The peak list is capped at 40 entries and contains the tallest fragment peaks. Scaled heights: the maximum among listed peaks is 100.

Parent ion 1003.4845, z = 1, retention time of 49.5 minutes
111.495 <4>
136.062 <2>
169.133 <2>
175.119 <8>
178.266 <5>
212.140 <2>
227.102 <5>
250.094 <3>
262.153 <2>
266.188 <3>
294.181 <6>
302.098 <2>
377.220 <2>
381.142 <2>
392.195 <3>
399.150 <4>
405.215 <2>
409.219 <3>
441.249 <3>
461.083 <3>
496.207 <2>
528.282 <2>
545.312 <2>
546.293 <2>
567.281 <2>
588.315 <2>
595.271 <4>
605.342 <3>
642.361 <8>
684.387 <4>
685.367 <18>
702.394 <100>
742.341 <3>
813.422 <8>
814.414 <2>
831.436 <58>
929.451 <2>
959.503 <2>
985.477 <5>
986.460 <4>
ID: GDEPPVFSR
Est. probability: 99%
Lower-ranked matches: nothing close
Modified residues: none; Chemical formula: C44H66N12O15; Monoisotopic mass: 1002.4771 Da; Explained intensity: 85%; Protein: Tumor susceptibility gene 101 protein (TSG101, Q99816); Species: Homo sapiens; Residues the ladder does not order: G1-D2
Annotated peaks:
- 175.119: y(1)
- 227.102: internal-EP
- 262.153: y(2)
- 294.181: internal-PPV
- 302.098: b(3)
- 381.142: b(4)-18
- 399.150: b(4)
- 409.219: y(3)
- 441.249: internal-PPVF
- 496.207: b(5)
- 528.282: internal-PPVFS
- 567.281: a(6)
- 588.315: y(5)-17
- 595.271: b(6)
- 605.342: y(5)
- 684.387: y(6)-18
- 685.367: y(6)-17
- 702.394: y(6)
- 742.341: b(7)
- 813.422: y(7)-18
- 814.414: y(7)-17
- 831.436: y(7)
- 985.477: parent-18
- 986.460: parent-17

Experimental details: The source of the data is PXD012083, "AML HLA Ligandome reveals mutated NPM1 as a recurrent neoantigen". In terms of species, the sample is from Homo sapiens. Recorded for this sample: clinical group: acute myeloid leukemia; extract: HLA-bound peptides (immunoprecipitation). These are peptides measured without any protease digest. Precursors were fragmented using HCD.